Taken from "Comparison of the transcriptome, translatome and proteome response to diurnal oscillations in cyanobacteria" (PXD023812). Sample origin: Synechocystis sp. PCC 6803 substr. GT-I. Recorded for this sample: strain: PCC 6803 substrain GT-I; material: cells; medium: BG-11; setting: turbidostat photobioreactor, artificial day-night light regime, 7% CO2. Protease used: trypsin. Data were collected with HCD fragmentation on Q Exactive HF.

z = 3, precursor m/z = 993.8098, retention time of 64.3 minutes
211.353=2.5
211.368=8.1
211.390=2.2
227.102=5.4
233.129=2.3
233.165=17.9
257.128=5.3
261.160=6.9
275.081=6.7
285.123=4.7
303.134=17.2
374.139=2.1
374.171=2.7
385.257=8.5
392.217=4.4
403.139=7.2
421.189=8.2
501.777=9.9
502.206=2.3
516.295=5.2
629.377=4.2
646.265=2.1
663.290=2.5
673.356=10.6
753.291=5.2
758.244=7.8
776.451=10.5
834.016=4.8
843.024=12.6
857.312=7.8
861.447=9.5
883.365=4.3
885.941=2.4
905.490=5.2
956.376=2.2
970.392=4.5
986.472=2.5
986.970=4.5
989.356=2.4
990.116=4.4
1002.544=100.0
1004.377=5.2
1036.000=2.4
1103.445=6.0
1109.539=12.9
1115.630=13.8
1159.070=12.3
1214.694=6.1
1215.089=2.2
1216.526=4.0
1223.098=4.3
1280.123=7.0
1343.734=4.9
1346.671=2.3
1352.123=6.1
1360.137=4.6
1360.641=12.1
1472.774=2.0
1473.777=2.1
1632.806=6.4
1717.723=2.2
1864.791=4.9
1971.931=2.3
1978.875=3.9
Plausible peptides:
1) LFC[+57.0215]NQVFVSDHC[+57.0215]EEVIPEFLMPLR (0.99)
Modifications: carbamidomethylation on C3 and carbamidomethylation on C12 | Molecular formula: C134H203N33O38S3 | Share of listed intensity explained: 67% | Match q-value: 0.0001 | Taxon: Synechocystis sp. | Order not shown by the fragments: L1-F2, S9-H11, P22-R24
Annotated peaks: 227.102 = int(PE), 233.165 = a2, 261.160 = b2, 275.081 = int(C[+57.0215]N), 374.171 = int(PEF), 385.257 = y3, 403.139 = int(C[+57.0215]NQ), 421.189 = b3, 501.777 = y8^2, 502.206 = int(C[+57.0215]NQV), 516.295 = y4, 629.377 = y5, 646.265 = b5-NH3, 663.290 = b5, 776.451 = y6, 883.365 = b14^2, 905.490 = y7, 986.472 = y16^2, 986.970 = y16^2 isotope, 1002.544 = y8, 1036.000 = y17^2, 1109.539 = y18^2, 1115.630 = y9, 1159.070 = y19^2, 1214.694 = y10, 1223.098 = y20^2, 1280.123 = y21^2, 1343.734 = y11, 1360.137 = y22^2, 1360.641 = y22^2 isotope, 1472.774 = y12, 1473.777 = y12 isotope, 1632.806 = y13, 1864.791 = b15, 1971.931 = y16